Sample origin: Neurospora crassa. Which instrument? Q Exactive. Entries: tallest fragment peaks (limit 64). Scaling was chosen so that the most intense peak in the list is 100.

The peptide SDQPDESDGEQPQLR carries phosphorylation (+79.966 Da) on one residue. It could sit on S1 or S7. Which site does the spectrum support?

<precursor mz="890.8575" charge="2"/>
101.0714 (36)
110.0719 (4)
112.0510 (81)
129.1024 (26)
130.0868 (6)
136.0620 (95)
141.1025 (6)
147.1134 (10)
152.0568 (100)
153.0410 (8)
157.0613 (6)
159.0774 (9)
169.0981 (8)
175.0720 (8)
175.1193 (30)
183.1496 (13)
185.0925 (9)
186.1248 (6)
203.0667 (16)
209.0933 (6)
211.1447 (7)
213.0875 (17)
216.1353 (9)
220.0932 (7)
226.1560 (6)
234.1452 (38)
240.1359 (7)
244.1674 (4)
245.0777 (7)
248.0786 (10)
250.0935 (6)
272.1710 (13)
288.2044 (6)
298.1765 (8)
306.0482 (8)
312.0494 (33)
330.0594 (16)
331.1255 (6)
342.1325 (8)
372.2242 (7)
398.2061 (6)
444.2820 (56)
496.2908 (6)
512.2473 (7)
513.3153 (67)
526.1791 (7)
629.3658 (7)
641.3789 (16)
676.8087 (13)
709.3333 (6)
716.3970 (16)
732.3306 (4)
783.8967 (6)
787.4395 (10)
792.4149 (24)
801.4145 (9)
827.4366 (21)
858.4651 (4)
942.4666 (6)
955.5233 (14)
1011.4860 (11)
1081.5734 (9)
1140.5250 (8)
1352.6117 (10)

A fit to b2 at 203.0667 and b3 at 331.1255 is obtained with S7 and not with S1. The modification is located at S7, i.e. SDQPDES[Phospho]DGEQPQLR.

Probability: 99%
Assignments:
101.0714	Imm-Q
175.0720	a2
175.1193	y1
203.0667	b2
288.2044	y2
331.1255	b3
342.1325	internal-PDE
496.2908	y4-NH3
513.3153	y4
526.1791	b5-NH3
641.3789	y5
676.8087	y12-H3PO4++
827.4366	y7
942.4666	y8
1011.4860	y9-H3PO4
1140.5250	y10-H3PO4
1352.6117	y12-H3PO4